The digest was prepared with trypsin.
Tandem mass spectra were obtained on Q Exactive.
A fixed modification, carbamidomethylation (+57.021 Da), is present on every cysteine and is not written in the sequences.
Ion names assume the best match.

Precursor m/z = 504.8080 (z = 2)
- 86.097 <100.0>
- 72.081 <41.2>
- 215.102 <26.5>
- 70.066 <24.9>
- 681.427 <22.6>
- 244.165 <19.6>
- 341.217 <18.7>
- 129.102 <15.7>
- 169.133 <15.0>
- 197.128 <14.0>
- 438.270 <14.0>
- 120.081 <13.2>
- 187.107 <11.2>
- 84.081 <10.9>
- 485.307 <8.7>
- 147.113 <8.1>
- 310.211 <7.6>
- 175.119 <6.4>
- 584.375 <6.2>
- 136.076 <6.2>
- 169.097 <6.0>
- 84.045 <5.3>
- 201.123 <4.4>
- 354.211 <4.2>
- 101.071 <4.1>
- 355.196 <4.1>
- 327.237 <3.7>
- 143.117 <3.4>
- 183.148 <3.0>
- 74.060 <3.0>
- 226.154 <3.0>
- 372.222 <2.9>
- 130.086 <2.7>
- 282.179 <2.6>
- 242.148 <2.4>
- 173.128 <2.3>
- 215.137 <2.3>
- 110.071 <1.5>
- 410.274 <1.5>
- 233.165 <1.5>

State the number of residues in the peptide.
A total of 9 residues.

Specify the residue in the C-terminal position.
Residue: lysine (K).

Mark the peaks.
147.113 [y1]; 244.165 [y2]; 372.222 [y3]; 485.307 [y4]; 584.375 [y5]; 681.427 [y6]; 341.217 [y6²⁺]; 215.102 [b2]; 129.102 [y1-H2O]; 130.086 [y1-NH3]; 226.154 [y2-H2O]; 354.211 [y3-H2O]; 355.196 [y3-NH3]; 187.107 [a2]; 169.133 [internal-PV-CO]; 197.128 [internal-PV]; 242.148 [internal-LQ]; 310.211 [internal-LPV]; 438.270 [internal-PVLQ]; 70.066 [imm(P)]; 72.081 [imm(V)]; 84.045 [imm(Q-NH3)]; 84.081 [imm(K-NH3)]; 86.097 [imm(L/I)]; 101.071 [imm(Q)]

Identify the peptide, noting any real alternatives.
1. VDLPVLQPK 99%

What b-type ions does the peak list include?
b2.

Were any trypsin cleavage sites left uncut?
No site was missed.